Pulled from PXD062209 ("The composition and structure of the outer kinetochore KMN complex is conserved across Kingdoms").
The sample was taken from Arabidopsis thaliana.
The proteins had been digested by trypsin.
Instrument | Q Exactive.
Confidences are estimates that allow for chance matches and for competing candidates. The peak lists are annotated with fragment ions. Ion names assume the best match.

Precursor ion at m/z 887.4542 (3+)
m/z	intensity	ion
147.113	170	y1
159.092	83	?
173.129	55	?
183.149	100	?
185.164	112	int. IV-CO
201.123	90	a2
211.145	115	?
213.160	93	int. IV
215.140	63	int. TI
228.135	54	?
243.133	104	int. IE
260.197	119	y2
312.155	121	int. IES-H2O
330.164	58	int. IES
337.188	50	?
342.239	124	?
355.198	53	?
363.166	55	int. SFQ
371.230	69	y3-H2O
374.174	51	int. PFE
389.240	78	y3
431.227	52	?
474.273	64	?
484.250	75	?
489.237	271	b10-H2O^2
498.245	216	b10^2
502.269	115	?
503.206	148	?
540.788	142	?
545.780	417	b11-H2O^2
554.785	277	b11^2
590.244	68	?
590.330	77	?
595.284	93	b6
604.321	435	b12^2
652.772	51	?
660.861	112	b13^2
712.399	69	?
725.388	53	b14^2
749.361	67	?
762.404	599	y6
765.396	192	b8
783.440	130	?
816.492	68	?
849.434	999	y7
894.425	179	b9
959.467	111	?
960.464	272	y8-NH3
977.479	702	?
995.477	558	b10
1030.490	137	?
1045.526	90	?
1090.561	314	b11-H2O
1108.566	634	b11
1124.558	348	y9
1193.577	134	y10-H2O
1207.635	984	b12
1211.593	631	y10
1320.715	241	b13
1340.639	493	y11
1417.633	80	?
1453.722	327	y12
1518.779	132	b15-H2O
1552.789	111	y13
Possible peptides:
* DLSAHAGIETIVIESFQSPFEEIK (confidence 99%)
Modified residues: none | Elemental formula: C120H186N28O40 | Monoisotopic mass: 2659.3381 Da | Backbone bonds with an ion: 14 of 23 | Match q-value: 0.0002 | Precursor neutral mass: 2659.341 Da | Residues the ladder does not order: D1-A6, G7-I8, F16-Q17, P19-E21